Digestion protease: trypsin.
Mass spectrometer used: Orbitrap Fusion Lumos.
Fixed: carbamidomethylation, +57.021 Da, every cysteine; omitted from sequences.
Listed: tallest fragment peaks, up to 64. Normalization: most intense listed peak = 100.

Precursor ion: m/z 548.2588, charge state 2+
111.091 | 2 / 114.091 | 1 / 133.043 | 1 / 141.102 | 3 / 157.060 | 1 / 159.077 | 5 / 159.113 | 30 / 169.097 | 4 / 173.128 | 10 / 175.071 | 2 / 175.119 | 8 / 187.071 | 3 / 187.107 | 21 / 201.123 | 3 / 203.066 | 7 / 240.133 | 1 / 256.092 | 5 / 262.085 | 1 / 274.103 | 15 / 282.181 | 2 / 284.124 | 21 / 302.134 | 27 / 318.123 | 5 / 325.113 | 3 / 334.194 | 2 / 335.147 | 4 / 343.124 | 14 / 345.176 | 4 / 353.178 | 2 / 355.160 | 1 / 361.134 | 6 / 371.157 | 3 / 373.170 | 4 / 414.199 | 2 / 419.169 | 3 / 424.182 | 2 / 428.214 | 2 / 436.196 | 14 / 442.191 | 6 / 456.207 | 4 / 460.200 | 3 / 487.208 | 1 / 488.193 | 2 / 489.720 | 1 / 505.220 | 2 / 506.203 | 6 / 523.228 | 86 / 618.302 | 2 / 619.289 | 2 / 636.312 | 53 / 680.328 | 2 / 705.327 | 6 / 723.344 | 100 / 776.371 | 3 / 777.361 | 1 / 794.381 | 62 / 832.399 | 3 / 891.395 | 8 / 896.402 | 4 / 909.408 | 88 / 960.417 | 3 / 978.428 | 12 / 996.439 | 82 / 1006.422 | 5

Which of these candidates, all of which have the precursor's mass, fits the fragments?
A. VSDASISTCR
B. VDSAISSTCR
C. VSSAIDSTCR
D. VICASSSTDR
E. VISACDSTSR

VSDASISTCR, listed as A.

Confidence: almost certain
Interpreted peaks: Imm-C(cam) = 133.043, int AS = 159.077, a2 = 159.113, b2-18 = 169.097, int SI-28 = 173.128, int SD-28 = 175.071, y1 = 175.119, int DA = 187.071, b2 = 187.107, int SI = 201.123, int SD = 203.066, int SDA-18 = 256.092, int TC = 262.085, int SDA = 274.103, b3-18 = 284.124, b3 = 302.134, y2-17 = 318.123, y2 = 335.147, a4 = 345.176, b4-18 = 355.160, int SDAS = 361.134, b4 = 373.170, y3-17 = 419.169, y3 = 436.196, b5-18 = 442.191, b5 = 460.200, y9-18(2+) = 489.720, y4-18 = 505.220, y4-17 = 506.203, y4 = 523.228, y5-18 = 618.302, y5-17 = 619.289, y5 = 636.312, y6-18 = 705.327, y6 = 723.344, y7-18 = 776.371, y7-17 = 777.361, y7 = 794.381, y8-18 = 891.395, y8 = 909.408, y9-18 = 978.428, y9 = 996.439